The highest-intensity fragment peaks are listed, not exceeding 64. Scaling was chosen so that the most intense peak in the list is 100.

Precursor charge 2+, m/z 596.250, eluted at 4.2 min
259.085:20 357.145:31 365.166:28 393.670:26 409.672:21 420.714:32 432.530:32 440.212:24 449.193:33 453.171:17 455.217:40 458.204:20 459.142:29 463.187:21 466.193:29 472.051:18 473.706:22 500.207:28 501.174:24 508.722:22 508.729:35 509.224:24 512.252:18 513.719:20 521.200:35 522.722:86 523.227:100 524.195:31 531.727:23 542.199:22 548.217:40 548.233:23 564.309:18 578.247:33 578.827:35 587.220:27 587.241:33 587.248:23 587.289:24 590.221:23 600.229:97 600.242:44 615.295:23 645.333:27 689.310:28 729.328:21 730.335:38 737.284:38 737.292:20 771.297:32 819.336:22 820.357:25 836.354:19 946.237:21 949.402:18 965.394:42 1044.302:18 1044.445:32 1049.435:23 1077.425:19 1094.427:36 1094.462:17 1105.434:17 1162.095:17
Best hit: PEEVHHGEEE (0.99)
Molecular formula: C49H70N14O21 | Explained intensity: 36% | Bonds covered: 8 of 9 | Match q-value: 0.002 | Source protein: Heat shock protein HSP 90-beta (Hsp90ab1, P11499) | Observed mass: 1190.485 Da | Order taken from the database: G7-E8
Explained peaks: b6(2+) 365.17 | y7-18(2+) 409.67 | b8-18(2+) 449.19 | internal HGEE 453.17 | b4 455.22 | b8(2+) 458.20 | b9-18(2+) 513.72 | b9(2+) 522.72 | b9(2+)+i 523.23 | p-18(2+) 587.24 | y5 600.23 | b6 729.33 | y6 737.28 | y7 836.35 | y8 965.39 | b9 1044.45 | y9 1094.43

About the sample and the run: This sample is of Mus musculus origin. Sample details: material: cerebellum; extract: endogenous peptide extract. A protease was not used on the sample before the peptides were measured. Acquisition was done on timsTOF HT.